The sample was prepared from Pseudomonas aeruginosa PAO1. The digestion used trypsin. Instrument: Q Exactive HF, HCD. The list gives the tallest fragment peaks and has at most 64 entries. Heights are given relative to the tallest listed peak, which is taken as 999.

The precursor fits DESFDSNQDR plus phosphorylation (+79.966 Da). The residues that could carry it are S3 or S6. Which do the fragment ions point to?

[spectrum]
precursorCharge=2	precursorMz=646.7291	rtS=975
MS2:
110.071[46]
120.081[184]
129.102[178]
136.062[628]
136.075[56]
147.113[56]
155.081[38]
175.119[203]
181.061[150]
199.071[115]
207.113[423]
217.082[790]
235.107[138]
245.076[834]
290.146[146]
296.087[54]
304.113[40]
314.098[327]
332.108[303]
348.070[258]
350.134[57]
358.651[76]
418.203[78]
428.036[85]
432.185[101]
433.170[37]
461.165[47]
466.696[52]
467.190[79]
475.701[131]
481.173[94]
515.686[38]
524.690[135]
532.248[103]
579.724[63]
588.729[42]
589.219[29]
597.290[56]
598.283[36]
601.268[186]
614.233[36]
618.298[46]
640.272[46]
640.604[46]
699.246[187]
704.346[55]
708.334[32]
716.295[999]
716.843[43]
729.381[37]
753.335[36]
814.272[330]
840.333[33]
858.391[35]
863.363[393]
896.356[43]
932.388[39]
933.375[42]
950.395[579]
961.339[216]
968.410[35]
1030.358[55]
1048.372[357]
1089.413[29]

The site turns out to be S6: DESFDS[Phospho]NQDR. The modification must be on S6, not on S3, to fit b3+ at 332.108, y6+ at 814.272 and y7+ at 961.339.

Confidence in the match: 0.99
Fragment assignments: 716.30 = y6-H3PO4+; 245.08 = b2+; 217.08 = a2+; 950.40 = y8-H3PO4+; 207.11 = SF-CO internal; 863.36 = y7-H3PO4+; 1048.37 = y8+; 814.27 = y6+; 314.10 = b3-H2O+; 332.11 = b3+; 961.34 = y7+; 175.12 = y1+; 699.25 = y5+; 601.27 = y5-H3PO4+; 120.08 = F immonium; 290.15 = y2+; 235.11 = SF internal; 524.69 = y8++; 475.70 = y8-H3PO4++; 532.25 = y4+; 432.19 = y7-H3PO4++; 481.17 = y7++; 418.20 = y3+; 358.65 = y6-H3PO4++; 350.13 = SFD internal; 1030.36 = y8-H2O+; 461.17 = b4-H2O+; 304.11 = a3+; 515.69 = y8-H2O++